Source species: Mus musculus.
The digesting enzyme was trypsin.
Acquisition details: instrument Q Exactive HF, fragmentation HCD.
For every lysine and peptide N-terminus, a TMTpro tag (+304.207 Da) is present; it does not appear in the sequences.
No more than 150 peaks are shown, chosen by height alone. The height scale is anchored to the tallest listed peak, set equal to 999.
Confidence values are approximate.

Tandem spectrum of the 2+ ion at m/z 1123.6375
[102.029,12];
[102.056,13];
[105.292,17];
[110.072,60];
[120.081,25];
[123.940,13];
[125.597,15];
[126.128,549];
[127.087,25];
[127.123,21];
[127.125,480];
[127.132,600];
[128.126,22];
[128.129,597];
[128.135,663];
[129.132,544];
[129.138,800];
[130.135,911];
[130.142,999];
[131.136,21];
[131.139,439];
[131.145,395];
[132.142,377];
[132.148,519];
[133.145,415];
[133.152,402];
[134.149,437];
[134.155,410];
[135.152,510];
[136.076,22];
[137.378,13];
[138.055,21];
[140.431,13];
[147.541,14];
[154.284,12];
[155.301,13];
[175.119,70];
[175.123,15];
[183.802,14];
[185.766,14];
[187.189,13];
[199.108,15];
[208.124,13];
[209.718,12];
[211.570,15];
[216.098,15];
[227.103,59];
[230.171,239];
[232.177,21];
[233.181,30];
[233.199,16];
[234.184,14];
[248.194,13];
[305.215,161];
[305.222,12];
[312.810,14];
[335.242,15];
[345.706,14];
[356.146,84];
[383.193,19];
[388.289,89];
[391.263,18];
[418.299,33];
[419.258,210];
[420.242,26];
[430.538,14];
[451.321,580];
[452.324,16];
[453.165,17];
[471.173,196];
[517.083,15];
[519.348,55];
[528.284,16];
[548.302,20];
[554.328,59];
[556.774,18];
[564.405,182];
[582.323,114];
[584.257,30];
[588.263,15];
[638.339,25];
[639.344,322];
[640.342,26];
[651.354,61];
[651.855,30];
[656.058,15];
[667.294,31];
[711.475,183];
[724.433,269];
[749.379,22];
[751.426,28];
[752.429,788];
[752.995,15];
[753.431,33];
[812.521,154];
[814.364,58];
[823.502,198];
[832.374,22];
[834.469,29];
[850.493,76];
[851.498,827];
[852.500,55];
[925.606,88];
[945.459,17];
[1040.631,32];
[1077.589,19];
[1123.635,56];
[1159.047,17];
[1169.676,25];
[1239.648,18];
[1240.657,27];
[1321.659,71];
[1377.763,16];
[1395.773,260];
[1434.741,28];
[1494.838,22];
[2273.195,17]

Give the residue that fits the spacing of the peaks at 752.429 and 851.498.
Spacing 99.069 -> valine (V), residue mass 99.068.

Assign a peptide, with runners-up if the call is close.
{"NYGLVPEEDITFIK": 0.99}

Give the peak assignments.
imm E = 102.056; imm F = 120.081; reporter = 126.128; reporter = 127.123; reporter = 127.125; reporter = 127.132; reporter = 128.126; reporter = 128.129; reporter = 128.135; reporter = 129.132; reporter = 129.138; reporter = 130.135; reporter = 130.142; reporter = 131.136; reporter = 131.139; reporter = 131.145; reporter = 132.142; reporter = 132.148; reporter = 133.145; reporter = 133.152; reporter = 134.149; reporter = 134.155; reporter = 135.152; imm Y = 136.076; internal PE-CO = 199.108; internal PE = 227.103; cleaved tag = 305.215; internal PEE = 356.146; a1 = 391.263; b1 = 419.258; y1 = 451.321; y1 M+1 = 452.324; internal PEED = 471.173; a2 = 554.328; y2 = 564.405; b2 = 582.323; internal PEEDI = 584.257; b3 = 639.344; b3 M+1 = 640.342; y3 = 711.475; a4 = 724.433; b4 = 752.429; b4 M+1 = 753.431; y4 = 812.521; a5 = 823.502; b5-NH3 = 834.469; b5 = 851.498; b5 M+1 = 852.500; y5 = 925.606; y6 = 1040.631; b7 = 1077.589; precursor++ = 1123.635; y7 = 1169.676; b9 = 1321.659; y9-H2O = 1377.763; y9 = 1395.773; b10 = 1434.741; y10 = 1494.838

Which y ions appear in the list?
y1, y2, y3, y4, y5, y6, y7, y9 and y10.

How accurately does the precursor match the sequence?
The mass error is +5.0 ppm, as the calculated m/z is 1123.6318.

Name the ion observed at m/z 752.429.
That peak, m/z 752.429, is b4: the first 4 residues (NYGL), charge 1+.

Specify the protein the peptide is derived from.
Deoxynucleoside triphosphate triphosphohydrolase SAMHD1 (Samhd1, Q60710), residues 288 to 301.